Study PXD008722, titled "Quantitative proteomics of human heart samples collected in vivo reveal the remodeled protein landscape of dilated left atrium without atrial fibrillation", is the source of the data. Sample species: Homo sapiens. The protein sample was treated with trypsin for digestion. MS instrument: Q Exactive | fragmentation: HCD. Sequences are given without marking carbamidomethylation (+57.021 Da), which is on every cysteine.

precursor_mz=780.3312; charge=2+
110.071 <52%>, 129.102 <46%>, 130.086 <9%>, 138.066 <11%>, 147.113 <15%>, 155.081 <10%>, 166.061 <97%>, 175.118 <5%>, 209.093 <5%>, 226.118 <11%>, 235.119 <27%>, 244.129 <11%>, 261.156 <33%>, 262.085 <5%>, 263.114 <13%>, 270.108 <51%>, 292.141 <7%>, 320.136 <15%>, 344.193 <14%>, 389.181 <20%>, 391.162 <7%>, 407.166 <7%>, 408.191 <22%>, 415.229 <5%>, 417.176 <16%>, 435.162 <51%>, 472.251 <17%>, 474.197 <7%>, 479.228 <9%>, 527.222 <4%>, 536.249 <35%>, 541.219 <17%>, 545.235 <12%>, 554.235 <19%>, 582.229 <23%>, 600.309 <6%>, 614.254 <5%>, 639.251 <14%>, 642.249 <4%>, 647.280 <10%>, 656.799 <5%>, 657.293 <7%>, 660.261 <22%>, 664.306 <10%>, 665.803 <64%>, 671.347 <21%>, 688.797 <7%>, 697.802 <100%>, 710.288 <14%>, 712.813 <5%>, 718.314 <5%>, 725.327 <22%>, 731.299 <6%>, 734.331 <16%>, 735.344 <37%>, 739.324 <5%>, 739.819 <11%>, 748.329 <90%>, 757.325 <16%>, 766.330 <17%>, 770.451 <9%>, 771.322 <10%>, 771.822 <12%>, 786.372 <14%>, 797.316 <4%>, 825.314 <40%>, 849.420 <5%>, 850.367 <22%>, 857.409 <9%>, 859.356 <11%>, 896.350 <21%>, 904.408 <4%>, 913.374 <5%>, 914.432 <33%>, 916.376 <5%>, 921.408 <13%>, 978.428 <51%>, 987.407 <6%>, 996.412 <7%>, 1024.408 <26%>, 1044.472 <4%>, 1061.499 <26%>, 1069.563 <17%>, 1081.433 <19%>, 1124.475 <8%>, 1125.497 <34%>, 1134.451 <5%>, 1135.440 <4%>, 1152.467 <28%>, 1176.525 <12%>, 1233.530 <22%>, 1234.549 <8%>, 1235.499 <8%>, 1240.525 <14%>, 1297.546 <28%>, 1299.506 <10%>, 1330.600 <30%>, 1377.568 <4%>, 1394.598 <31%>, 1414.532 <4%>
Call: [Formyl]-HPGDFGADAQGAM[Oxidation]NK, highly likely
PTMs: formylation on the N-terminus and oxidation on M13
Mass error: +0.5 ppm
Matched intensity: 85%
Cleavages seen: 14 of 14
Organism: Homo sapiens
Neutral mass: 1558.648 Da
Marked peaks:
y1: 147.11
y2: 261.16
y3: 408.19
y4: 479.23
y5: 536.25
y6: 664.31
y7: 735.34
y8: 850.37
y9: 921.41
y10: 978.43
y11: 1125.50
y12: 1240.53
y13: 1297.55
y14: 1394.60
y14++: 697.80
b1: 166.06
b2: 263.11
b3: 320.14
b4: 435.16
b5: 582.23
b6: 639.25
b7: 710.29
b8: 825.31
b9: 896.35
b10: 1024.41
b11: 1081.43
b11++: 541.22
b12: 1152.47
b13: 1299.51
y1-H2O: 129.10
y1-NH3: 130.09
y2-NH3: 244.13
y3-CH4SO: 344.19
y3-NH3: 391.16
y4-CH4SO: 415.23
y5-CH4SO: 472.25
y6-CH4SO: 600.31
y6-NH3: 647.28
y7-CH4SO: 671.35
y7-NH3: 718.31
y8-CH4SO: 786.37
y8-NH3++: 417.18
y9-CH4SO: 857.41
y10-CH4SO: 914.43
y11-CH4SO: 1061.50
y12-CH4SO: 1176.53
y14-CH4SO: 1330.60
y14-NH3: 1377.57
y14-CH4SO++: 665.80
y14-H2O++: 688.80
b12-H2O: 1134.45
b12-NH3: 1135.44
b13-CH4SO: 1235.50
a1: 138.07
a2: 235.12
a3: 292.14
a4: 407.17
a5: 554.24
a8: 797.32
a10: 996.41
a12: 1124.48
precursor-CH4SO++: 748.33
precursor-H2O++: 771.32
precursor-NH3++: 771.82
int(PG): 155.08
int(M[Oxidation]N): 262.09
int(PGD): 270.11
int(PGDFG): 474.20
int(PGDFGA): 545.24
immonium H: 110.07